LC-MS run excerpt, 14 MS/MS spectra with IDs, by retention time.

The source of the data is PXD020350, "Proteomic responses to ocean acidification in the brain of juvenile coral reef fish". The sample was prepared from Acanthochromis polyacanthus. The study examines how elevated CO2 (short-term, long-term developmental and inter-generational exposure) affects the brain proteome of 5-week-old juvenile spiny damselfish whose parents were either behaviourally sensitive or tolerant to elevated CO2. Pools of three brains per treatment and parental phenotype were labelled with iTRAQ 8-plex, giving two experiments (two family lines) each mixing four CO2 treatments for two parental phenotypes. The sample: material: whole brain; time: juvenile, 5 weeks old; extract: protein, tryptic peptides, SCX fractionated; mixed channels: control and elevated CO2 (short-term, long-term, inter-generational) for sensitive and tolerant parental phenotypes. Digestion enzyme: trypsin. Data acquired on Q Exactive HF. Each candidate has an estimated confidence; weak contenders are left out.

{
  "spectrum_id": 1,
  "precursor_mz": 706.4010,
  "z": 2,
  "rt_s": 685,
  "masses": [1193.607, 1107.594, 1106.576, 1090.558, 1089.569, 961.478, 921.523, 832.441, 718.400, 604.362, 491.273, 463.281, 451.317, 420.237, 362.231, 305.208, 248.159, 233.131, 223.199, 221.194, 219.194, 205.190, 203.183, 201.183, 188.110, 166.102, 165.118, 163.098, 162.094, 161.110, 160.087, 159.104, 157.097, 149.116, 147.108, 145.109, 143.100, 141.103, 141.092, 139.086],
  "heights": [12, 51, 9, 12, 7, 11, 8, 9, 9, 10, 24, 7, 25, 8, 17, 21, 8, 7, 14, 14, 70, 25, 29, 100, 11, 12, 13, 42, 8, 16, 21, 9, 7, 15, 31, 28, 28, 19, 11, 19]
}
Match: [iTRAQ8plex]-GELNNEK[iTRAQ8plex]
ID confidence: 99%
Backbone bonds with an ion: 6 of 6
Marked peaks: y1 (451.317), y5 (921.523), b1 (362.231), b2 (491.273), b3 (604.362), b4 (718.400), b5 (832.441), b6 (961.478), a2 (463.281), intact tag (305.208)

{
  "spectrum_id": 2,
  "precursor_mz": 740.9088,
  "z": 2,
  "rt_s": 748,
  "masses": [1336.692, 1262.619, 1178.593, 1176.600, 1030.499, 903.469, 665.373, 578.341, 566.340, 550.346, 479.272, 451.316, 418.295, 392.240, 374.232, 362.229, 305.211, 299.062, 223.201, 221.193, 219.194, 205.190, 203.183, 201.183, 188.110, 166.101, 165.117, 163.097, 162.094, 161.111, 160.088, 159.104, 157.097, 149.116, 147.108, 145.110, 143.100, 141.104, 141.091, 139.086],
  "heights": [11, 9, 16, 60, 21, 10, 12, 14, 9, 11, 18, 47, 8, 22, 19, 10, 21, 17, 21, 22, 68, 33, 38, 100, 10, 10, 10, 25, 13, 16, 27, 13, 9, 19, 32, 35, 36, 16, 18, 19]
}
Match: [iTRAQ8plex]-SSVSSYDK[iTRAQ8plex]
ID confidence: 99%
Backbone bonds with an ion: 6 of 7
Marked peaks: y1 (451.316), y2 (566.340), y5 (903.469), b1 (392.240), b2 (479.272), b3 (578.341), b4 (665.373), b7 (1030.499), a3 (550.346), intact tag (305.211)

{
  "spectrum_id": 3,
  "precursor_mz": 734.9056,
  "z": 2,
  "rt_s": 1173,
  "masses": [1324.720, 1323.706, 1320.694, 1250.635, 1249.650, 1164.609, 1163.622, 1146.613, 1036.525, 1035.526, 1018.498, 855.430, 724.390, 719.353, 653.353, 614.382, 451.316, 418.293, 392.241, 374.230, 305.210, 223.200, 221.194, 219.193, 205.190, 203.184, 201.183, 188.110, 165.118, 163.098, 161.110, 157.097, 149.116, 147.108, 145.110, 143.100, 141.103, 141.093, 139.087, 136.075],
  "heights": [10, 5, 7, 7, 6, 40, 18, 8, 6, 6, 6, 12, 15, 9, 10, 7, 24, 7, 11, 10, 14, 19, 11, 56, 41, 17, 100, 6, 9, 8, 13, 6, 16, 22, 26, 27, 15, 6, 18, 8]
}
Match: [iTRAQ8plex]-SFNAMYK[iTRAQ8plex]
ID confidence: 90%
Backbone bonds with an ion: 5 of 6
Marked peaks: y1 (451.316), y2 (614.382), b1 (392.241), b3 (653.353), b4 (724.390), b5 (855.430), b6 (1018.498), Imm-Y (136.075), intact tag (305.210)

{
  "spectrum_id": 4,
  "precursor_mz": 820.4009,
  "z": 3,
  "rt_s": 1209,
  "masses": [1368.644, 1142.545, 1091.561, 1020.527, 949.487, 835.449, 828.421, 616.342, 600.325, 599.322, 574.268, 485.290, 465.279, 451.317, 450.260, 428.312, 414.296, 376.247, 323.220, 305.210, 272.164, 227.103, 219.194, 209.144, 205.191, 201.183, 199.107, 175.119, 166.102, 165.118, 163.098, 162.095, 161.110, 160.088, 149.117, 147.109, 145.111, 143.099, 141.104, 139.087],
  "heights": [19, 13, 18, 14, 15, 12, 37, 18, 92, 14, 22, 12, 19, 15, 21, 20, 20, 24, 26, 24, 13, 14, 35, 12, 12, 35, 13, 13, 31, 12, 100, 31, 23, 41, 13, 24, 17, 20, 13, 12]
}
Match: [iTRAQ8plex]-ASLSGDNAAPEGQEPDAQELR
ID confidence: 90%
Backbone bonds with an ion: 9 of 20
Marked peaks: y1 (175.119), y5 (616.342), y7 (828.421), y10 (1142.545), y12 (1368.644), b1 (376.247), b6 (835.449), b7 (949.487), b8 (1020.527), b9 (1091.561), y5-17 (599.322), intact tag (305.210)

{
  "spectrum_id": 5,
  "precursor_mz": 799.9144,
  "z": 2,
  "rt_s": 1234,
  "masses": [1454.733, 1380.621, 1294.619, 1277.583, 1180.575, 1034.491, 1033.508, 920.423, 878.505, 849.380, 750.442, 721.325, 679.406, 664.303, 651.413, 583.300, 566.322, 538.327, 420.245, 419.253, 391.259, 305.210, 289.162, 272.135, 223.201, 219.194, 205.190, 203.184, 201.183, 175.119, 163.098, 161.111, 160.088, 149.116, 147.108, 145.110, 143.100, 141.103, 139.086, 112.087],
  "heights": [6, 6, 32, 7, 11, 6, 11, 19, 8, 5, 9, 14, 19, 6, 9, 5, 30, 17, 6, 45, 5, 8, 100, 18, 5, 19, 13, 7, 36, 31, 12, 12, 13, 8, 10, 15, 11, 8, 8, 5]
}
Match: [iTRAQ8plex]-NFIAQGPYDNR
ID confidence: 99%
Backbone bonds with an ion: 8 of 10
Marked peaks: y1 (175.119), y2 (289.162), y5 (664.303), y6 (721.325), y7 (849.380), y8 (920.423), y9 (1033.508), y10 (1180.575), b1 (419.253), b2 (566.322), b3 (679.406), b4 (750.442), b5 (878.505), y2-17 (272.135), a1 (391.259), a2 (538.327), a3 (651.413), Imm-R-17 (112.087), intact tag (305.210)

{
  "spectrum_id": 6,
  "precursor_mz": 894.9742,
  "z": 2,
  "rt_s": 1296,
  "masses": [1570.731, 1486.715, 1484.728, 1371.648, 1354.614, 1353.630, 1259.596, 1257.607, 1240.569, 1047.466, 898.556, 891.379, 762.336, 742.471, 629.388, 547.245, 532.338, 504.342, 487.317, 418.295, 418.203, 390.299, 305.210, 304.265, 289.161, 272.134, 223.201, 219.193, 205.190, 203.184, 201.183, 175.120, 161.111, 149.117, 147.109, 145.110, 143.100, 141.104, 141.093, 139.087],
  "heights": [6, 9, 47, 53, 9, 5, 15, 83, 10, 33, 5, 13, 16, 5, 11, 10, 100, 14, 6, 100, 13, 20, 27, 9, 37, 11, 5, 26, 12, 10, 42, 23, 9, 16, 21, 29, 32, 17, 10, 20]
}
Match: [iTRAQ8plex]-LNPIGVENTEENR
ID confidence: 99%
Backbone bonds with an ion: 10 of 12
Marked peaks: y1 (175.120), y2 (289.161), y3 (418.203), y4 (547.245), y6 (762.336), y7 (891.379), y9 (1047.466), y11 (1257.607), y12 (1371.648), b1 (418.295), b2 (532.338), b3 (629.388), b4 (742.471), b6 (898.556), y2-17 (272.134), y11-17 (1240.569), y12-18 (1353.630), y12-17 (1354.614), a1 (390.299), a2 (504.342), intact tag (305.210)

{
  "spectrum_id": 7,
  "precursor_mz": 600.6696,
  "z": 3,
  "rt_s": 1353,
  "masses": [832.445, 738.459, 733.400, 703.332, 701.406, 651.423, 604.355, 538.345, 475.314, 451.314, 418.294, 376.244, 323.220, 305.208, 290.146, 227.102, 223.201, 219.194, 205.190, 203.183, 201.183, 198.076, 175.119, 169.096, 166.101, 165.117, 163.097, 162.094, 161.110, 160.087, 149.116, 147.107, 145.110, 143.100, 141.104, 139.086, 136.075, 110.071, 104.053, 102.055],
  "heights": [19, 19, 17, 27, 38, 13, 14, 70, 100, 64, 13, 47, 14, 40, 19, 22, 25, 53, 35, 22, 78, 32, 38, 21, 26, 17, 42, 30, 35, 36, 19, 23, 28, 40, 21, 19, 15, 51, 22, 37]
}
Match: [iTRAQ8plex]-AVPEMTESLSK[iTRAQ8plex]
ID confidence: 99%
Backbone bonds with an ion: 8 of 10
Marked peaks: y1 (451.314), y2 (538.345), y3 (651.423), y4 (738.459), b1 (376.244), b2 (475.314), b4 (701.406), b5 (832.445), Imm-E (102.055), Imm-M (104.053), intact tag (305.208)

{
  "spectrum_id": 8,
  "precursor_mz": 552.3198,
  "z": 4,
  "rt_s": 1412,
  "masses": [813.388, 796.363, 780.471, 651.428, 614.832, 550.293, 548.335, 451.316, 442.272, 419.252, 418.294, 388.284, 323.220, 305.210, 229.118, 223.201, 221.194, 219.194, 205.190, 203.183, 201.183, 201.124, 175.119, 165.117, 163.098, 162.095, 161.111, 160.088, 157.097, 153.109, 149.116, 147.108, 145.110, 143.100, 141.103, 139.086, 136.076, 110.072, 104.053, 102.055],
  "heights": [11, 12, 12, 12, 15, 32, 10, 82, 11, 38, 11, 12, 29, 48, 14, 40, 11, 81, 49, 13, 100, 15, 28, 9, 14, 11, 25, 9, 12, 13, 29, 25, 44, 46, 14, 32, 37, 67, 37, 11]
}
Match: [iTRAQ8plex]-NMMDK[iTRAQ8plex]VVEVTK[iTRAQ8plex]
ID confidence: 99%
Backbone bonds with an ion: 7 of 10
Marked peaks: y1 (451.316), y3 (651.428), y4 (780.471), b1 (419.252), b2 (550.293), b4 (796.363), b5^2 (614.832), Imm-E (102.055), Imm-M (104.053), intact tag (305.210)

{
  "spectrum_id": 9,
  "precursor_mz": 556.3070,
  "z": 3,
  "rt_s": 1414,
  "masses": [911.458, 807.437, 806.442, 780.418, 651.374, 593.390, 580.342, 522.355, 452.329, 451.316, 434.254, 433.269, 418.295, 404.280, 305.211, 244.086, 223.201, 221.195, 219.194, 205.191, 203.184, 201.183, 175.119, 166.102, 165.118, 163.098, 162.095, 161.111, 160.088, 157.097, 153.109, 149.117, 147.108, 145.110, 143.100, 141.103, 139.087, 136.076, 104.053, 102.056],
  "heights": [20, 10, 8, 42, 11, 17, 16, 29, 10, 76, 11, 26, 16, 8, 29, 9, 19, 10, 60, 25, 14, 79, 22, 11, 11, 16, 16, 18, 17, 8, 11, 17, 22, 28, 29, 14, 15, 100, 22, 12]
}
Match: [iTRAQ8plex]-QFAEMYAAK[iTRAQ8plex]
ID confidence: 99%
Backbone bonds with an ion: 8 of 8
Marked peaks: y1 (451.316), y2 (522.355), y3 (593.390), b1 (433.269), b2 (580.342), b3 (651.374), b4 (780.418), b5 (911.458), Imm-E (102.056), Imm-M (104.053), Imm-Y (136.076), intact tag (305.211)

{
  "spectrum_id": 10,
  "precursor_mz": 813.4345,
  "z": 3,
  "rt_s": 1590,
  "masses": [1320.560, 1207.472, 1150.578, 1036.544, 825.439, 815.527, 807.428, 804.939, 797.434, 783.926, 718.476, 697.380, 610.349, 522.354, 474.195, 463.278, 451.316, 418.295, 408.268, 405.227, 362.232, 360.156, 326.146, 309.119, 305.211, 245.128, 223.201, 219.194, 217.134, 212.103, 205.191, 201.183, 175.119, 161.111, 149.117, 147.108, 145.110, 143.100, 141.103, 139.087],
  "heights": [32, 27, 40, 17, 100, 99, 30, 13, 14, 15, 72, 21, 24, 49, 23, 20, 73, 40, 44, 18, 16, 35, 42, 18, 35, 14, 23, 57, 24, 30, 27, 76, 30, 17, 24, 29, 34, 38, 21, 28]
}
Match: [iTRAQ8plex]-GTFSQPNNPFDNPPVAK[iTRAQ8plex]
ID confidence: 99%
Backbone bonds with an ion: 11 of 16
Marked peaks: y1 (451.316), y2 (522.354), y4 (718.476), y5 (815.527), y5^2 (408.268), y12^2 (807.428), b1 (362.232), b2 (463.278), b3 (610.349), b4 (697.380), b5 (825.439), b7 (1036.544), b8 (1150.578), internal PN (212.103), internal PF-28 (217.134), internal PF (245.128), internal PNN (326.146), internal PFD (360.156), internal NPFD (474.195), intact tag (305.211)

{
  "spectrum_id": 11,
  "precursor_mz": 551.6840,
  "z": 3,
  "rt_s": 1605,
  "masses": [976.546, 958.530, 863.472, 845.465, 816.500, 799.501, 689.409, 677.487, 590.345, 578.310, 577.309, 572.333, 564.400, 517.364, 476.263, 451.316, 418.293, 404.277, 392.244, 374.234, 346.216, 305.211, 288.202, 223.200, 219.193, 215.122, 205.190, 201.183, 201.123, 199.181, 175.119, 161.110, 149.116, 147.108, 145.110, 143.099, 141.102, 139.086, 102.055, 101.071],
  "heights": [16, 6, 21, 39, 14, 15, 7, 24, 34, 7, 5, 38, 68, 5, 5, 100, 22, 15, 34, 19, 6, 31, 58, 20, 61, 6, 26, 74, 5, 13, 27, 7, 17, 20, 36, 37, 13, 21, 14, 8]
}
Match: [iTRAQ8plex]-SPTVSSLILK[iTRAQ8plex]
ID confidence: 99%
Backbone bonds with an ion: 7 of 9
Marked peaks: y1 (451.316), y2 (564.400), y3 (677.487), b1 (392.244), b3 (590.345), b4 (689.409), b6 (863.472), b7 (976.546), b3-18 (572.333), b6-18 (845.465), intact tag (305.211)

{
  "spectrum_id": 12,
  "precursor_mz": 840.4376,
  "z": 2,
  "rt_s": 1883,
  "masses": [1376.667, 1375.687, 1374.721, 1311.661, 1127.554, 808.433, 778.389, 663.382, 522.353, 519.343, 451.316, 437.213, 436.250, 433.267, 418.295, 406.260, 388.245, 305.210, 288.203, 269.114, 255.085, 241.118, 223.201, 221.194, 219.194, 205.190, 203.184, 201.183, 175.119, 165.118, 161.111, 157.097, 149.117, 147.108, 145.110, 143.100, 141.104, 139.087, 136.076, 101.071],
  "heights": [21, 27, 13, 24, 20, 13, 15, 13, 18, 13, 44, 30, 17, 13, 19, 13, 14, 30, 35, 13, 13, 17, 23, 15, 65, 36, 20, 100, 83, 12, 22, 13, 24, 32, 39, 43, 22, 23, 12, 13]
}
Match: [iTRAQ8plex]-TLVM[Oxidation]TVYDFDR
ID confidence: 90%
Backbone bonds with an ion: 4 of 10
Marked peaks: y1 (175.119), y3 (437.213), b1 (406.260), b2 (519.343), p-64^2 (808.433), Imm-Y (136.076), intact tag (305.210)

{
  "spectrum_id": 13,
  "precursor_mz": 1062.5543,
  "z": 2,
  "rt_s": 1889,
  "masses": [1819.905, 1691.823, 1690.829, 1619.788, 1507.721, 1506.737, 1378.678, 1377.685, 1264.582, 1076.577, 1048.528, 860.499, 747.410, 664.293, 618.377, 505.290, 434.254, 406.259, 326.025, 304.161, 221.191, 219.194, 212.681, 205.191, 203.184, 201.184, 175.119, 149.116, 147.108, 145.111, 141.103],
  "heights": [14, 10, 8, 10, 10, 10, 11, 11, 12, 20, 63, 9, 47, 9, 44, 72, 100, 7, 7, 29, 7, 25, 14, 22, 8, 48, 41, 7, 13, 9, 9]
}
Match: [iTRAQ8plex]-EALELTDTGLLSGSEER
ID confidence: 99%
Backbone bonds with an ion: 9 of 16
Marked peaks: y1 (175.119), y2 (304.161), y6 (664.293), y10 (1048.528), y12 (1264.582), y13 (1377.685), y14 (1506.737), y15 (1619.788), y16 (1690.829), b1 (434.254), b2 (505.290), b3 (618.377), b4 (747.410), b5 (860.499), b7 (1076.577), a1 (406.259), y13 iso1 (1378.678), y16 iso1 (1691.823)

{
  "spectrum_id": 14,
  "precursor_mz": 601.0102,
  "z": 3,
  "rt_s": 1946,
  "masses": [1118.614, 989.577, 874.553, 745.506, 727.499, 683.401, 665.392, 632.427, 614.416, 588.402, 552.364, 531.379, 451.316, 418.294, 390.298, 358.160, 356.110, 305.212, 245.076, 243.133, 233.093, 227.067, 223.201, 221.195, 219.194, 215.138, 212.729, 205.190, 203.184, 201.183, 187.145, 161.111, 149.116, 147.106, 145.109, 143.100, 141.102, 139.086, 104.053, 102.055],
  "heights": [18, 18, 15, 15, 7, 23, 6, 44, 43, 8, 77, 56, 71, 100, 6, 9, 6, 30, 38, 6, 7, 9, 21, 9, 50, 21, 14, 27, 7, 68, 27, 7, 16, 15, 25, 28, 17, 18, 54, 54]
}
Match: [iTRAQ8plex]-LITLEDEMTK[iTRAQ8plex]
ID confidence: 99%
Backbone bonds with an ion: 9 of 9
Marked peaks: y1 (451.316), y2 (552.364), y3 (683.401), b1 (418.294), b2 (531.379), b3 (632.427), b4 (745.506), b5 (874.553), b6 (989.577), b7 (1118.614), y3-18 (665.392), b3-18 (614.416), b4-18 (727.499), a1 (390.298), internal IT-28 (187.145), internal IT (215.138), internal ED-18 (227.067), internal MT (233.093), internal LE (243.133), internal ED (245.076), internal LED (358.160), Imm-E (102.055), Imm-M (104.053), intact tag (305.212)